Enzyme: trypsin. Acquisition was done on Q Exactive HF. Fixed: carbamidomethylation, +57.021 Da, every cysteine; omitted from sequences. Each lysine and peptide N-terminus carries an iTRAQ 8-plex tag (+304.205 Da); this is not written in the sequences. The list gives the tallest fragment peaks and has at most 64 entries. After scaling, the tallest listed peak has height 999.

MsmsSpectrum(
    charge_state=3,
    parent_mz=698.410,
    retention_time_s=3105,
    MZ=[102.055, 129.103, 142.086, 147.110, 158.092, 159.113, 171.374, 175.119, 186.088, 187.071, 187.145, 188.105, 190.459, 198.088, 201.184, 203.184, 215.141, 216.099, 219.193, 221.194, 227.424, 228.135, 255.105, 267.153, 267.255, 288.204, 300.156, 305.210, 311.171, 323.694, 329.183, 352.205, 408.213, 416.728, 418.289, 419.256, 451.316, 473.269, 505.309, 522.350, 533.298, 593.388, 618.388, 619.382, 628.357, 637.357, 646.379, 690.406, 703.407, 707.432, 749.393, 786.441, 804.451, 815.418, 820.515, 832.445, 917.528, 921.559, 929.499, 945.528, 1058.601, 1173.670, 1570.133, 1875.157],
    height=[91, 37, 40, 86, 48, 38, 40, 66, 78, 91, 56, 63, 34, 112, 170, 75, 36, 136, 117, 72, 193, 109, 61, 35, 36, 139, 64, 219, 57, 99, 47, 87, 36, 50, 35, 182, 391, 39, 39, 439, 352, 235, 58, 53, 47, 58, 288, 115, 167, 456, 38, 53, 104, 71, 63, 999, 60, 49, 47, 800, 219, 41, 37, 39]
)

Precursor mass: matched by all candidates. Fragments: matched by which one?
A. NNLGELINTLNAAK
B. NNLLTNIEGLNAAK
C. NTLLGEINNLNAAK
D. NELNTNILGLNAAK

Choose A, NNLGELINTLNAAK. Matching the b and y ions to the spectrum gives 13 for A, 8 for B, 6 for C and 6 for D.

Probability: 99%
Assigned peaks: 451.316: y1, 522.350: y2, 593.388: y3, 707.432: y4, 820.515: y5, 921.559: y6, 419.256: b1, 533.298: b2, 646.379: b3, 703.407: b4, 832.445: b5, 945.528: b6, 1058.601: b7, 690.406: y4-NH3, 628.357: b3-H2O, 815.418: b5-NH3, 505.309: a2, 618.388: a3, 804.451: a5, 917.528: a6, 158.092: internal NA-CO, 186.088: internal NA, 187.071: internal GE, 198.088: internal NT-H2O, 216.099: internal NT, 228.135: internal NL, 300.156: internal LGE, 311.171: internal INT-H2O, 329.183: internal INT, 102.055: immonium E, 305.210: whole tag